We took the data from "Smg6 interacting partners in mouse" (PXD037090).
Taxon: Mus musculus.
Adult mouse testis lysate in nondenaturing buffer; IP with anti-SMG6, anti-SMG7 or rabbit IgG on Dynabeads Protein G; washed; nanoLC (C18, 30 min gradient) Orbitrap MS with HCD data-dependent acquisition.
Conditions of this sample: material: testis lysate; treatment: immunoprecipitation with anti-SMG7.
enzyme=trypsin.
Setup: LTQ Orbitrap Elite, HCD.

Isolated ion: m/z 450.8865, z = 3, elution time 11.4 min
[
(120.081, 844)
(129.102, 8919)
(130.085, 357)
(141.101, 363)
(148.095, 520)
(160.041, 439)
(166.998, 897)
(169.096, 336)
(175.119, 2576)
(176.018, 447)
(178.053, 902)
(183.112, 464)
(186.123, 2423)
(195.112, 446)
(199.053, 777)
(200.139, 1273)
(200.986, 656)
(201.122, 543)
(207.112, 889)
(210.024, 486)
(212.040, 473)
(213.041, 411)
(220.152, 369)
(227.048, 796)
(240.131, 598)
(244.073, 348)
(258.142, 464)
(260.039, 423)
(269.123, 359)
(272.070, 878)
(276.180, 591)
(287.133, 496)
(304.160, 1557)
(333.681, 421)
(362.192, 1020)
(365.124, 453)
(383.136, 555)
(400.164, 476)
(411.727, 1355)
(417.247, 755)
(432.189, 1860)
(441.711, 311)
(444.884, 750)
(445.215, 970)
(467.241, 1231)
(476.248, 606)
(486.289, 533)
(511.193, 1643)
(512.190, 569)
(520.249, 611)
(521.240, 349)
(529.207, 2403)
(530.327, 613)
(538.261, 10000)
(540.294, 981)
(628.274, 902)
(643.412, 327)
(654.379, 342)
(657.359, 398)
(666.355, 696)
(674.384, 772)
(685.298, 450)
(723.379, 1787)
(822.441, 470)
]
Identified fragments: 175.119 is y1; 304.160 is y2; 538.261 is y4; 666.355 is y5; 333.681 is y5^2; 723.379 is y6; 362.192 is y6^2; 822.441 is y7; 411.727 is y7^2; 476.248 is y8^2; 540.294 is y9^2; 272.070 is b2; 400.164 is b3; 529.207 is b4; 628.274 is b5; 685.298 is b6; 287.133 is y2-NH3; 520.249 is y4-H2O; 521.240 is y4-NH3; 467.241 is y8-H2O^2; 383.136 is b3-NH3; 511.193 is b4-H2O; 441.711 is b8-H2O^2; 244.073 is a2; 444.884 is p-H2O^3; 445.215 is p-NH3^3; 186.123 is internal-GK; 240.131 is internal-Q(-nh3)K; 258.142 is internal-KE; 120.081 is imm F
Candidate: C(cam)Q(-nh3)KEVGKSFER, probability 0.90
PTMs: carbamidomethylation on C1 and ammonia loss on Q2
Chemical formula: C57H91N17O19S
Explained intensity: 57%
From protein: Nonsense-mediated mRNA decay factor SMG5 (Smg5, Q6ZPY2)
Order taken from the database: C1-Q2, S8-F9